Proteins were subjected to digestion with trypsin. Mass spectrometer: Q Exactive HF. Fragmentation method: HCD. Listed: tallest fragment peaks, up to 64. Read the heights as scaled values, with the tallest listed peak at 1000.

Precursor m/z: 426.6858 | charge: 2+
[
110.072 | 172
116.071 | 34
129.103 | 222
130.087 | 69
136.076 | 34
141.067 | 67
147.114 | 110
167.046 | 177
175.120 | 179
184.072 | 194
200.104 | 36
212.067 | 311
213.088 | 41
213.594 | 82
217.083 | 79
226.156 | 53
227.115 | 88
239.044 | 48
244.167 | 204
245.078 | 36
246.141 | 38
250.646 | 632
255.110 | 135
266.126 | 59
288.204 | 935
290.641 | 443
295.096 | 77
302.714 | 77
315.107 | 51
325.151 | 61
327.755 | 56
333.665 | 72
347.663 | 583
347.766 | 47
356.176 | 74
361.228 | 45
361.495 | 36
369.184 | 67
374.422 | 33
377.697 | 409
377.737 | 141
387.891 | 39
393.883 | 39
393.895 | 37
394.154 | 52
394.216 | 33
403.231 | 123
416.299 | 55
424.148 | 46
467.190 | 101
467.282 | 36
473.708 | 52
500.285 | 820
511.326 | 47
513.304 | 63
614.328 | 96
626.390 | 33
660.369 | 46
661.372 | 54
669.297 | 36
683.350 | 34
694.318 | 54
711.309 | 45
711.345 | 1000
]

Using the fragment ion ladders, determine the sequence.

From precursor m/z 426.6858 and charge 2+, the neutral mass comes to 851.357 Da.

y series, C-terminal residue first, counted from water plus a proton (19.018):
y1 175.120: +156.102 = R
y2 288.204: +113.084 = L/I
y3 403.231: +115.027 = D
y4 500.285: +97.054 = P
y5 614.328: +114.043 = N
Last y ion to whole peptide (MH+): 238.04 = an unread stretch

The steps fix <238.04>NPDLR, where a mass stands for residues that they leave open. L stands for leucine or isoleucine, which have the same mass.

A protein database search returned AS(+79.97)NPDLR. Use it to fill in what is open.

The gap of 238.04 is AS(+79.97), calculated 238.035.
Total: 851.354 Da calculated, 851.357 Da from the precursor.

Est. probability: 0.99
Peak labels:
- b2-H3PO4, 141.067
- y1, 175.120
- b2, 239.044
- y4++, 250.646
- b3-H3PO4, 255.110
- y2, 288.204
- parent-H3PO4++, 377.697
- y3, 403.231
- b5-H3PO4, 467.190
- y4, 500.285
- y5, 614.328
- y6-H3PO4, 683.350